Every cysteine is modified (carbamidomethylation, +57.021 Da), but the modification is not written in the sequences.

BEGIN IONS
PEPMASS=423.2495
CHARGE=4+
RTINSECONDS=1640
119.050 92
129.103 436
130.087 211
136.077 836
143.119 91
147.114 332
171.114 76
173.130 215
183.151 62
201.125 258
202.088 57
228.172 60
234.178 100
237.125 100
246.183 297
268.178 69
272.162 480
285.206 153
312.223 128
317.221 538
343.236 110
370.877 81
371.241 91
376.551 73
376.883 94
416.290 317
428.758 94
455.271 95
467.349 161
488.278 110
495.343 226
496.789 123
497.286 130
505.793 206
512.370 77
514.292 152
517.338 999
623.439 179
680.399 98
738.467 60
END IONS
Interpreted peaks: 517.338 = y(5); 136.077 = immonium Y; 317.221 = y(3); 272.162 = internal-TVA; 129.103 = y(1)-H2O; 147.114 = y(1); 416.290 = y(4); 246.183 = y(2); 201.125 = internal-TV; 495.343 = b(4); 173.130 = internal-TV-CO; 130.087 = y(1)-NH3; 505.793 = b(9) 2+; 623.439 = b(5); 467.349 = a(4); 285.206 = b(2); 497.286 = b(9)-H2O 2+ iso1; 312.223 = b(5) 2+; 496.789 = b(9)-H2O 2+; 680.399 = y(6); 455.271 = b(8) 2+; 143.119 = internal-VA-CO; 171.114 = internal-VA; 268.178 = b(2)-NH3; 228.172 = y(2)-H2O; 738.467 = b(6)
Best candidate: RKPLKDGNTYTVAVK
Probability correct: 0.99
Modifications: none
Molecular formula: C75H128N22O22
Monoisotopic mass: 1688.9574 Da
Matched intensity: 84%
Bonds covered: 11 of 14
Protein: Acetyl-coenzyme A thioesterase (ACOT12, Q8WYK0)
Residues: 458-472
Species: Homo sapiens
Observed mass: 1688.969 Da

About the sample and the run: The sample originates from Homo sapiens. Proteins were proteolysed with trypsin. MS/MS fragmentation: HCD.